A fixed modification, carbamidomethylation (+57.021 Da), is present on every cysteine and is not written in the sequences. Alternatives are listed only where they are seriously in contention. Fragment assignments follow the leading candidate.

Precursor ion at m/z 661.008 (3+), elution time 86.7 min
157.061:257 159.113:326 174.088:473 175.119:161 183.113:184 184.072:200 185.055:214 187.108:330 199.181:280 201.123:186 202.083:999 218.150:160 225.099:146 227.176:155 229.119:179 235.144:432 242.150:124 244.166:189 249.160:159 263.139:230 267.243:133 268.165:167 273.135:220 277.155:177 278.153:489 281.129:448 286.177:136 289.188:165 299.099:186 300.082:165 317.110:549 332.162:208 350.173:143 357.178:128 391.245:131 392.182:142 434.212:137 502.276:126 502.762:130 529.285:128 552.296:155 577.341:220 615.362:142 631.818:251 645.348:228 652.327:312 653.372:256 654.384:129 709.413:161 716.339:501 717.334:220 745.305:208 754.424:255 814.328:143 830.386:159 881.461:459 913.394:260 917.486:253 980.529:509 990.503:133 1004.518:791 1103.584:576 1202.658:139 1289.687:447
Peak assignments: 218.150 = y2; 289.188 = y3; 653.372 = y6; 754.424 = y7; 917.486 = y8; 1004.518 = y9; 502.762 = y9^2+; 1103.584 = y10; 552.296 = y10^2+; 1202.658 = y11; 1289.687 = y12; 645.348 = y12^2+; 202.083 = b2; 317.110 = b3; 201.123 = y2-NH3; 881.461 = y16-H2O^2+; 184.072 = b2-H2O; 185.055 = b2-NH3; 299.099 = b3-H2O; 300.082 = b3-NH3; 174.088 = a2; 159.113 = internal-VS-CO; 187.108 = internal-VS; 229.119 = internal-DI; 235.144 = internal-YV-CO; 242.150 = internal-VAA; 249.160 = internal-IY-CO; 263.139 = internal-YV; 268.165 = internal-VSV-H2O; 277.155 = internal-IY; 286.177 = internal-VSV; 332.162 = internal-YVS-H2O; 350.173 = internal-YVS; 392.182 = internal-DIY
Candidates:
1) NSDIYVSVVSYTHQVAAK (very strong, 99%)
Formula: C88H137N23O29; Monoisotopic mass: 1979.9953 Da; Bond coverage: 11 of 17; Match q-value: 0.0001; From protein: Rab GDP dissociation inhibitor (101738804, A0A8R2ANU0); Residues: 329-346; Taxon: Bombyx mori; Observed mass: 1980.002 Da

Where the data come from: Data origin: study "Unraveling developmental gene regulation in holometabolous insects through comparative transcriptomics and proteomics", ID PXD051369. Sample source (organism): Bombyx mori. Sample details: material: whole animal; time: egg, freshly laid (white); stage: egg. Digestion was done with trypsin. Instrument: Orbitrap Exploris 480, HCD.